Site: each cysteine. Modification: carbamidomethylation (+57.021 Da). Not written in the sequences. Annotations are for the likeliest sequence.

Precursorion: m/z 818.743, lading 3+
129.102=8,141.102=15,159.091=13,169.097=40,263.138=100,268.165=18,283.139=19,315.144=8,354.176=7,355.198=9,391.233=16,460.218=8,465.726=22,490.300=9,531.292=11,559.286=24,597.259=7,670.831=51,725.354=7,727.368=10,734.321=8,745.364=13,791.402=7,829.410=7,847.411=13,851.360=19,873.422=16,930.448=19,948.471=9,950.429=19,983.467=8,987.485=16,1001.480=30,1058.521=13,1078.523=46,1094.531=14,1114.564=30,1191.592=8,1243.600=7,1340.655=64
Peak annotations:
  263.138 y2 +PF
  391.233 y3 +K
  490.300 y4 +V
  829.410 y7 +SHD
  987.485 y9 +GT
  1058.521 y10 +A
  1243.600 y12 +GQ
  1340.655 y13 +P
  670.831 y13²⁺
  727.368 y14²⁺ +L
  791.402 y16²⁺ +GA
  948.471 y18²⁺ +WQ
  169.097 b2 +PA
  268.165 b3 +V
  355.198 b4 +S
  559.286 b6 +GF
  745.364 b7 +W
  873.422 b8 +Q
  930.448 b9 +G
  1001.480 b10 +A
  1114.564 b11 +L
  725.354 y6-NH3
  983.467 b10-H2O
  141.102 a2
  531.292 a6
  283.139 int. PGQ
  315.144 int. WQ
  354.176 int. PGQA
  159.091 imm W
Top candidate: PAVSGFWQGALPGQAGTSHDVKPF
Confidence in the match: 0.99
Not ruled out: none
Modified residues: none
Formula: C113H164N30O32
Calculated monoisotopic mass: 2453.2128 Da
Matched intensity: 78%
Source protein: Transcriptional enhancer factor TEF-3 (TEAD4, Q15561)
Position in protein: 157-180
Organism: Homo sapiens
Observed mass: 2453.207 Da
Residues the ladder does not order: P1-A2, G5-F6, G13-Q14, G16-T17, S18-D20, P23-F24

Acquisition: The sample was obtained from Homo sapiens. Fragmentation was carried out by HCD.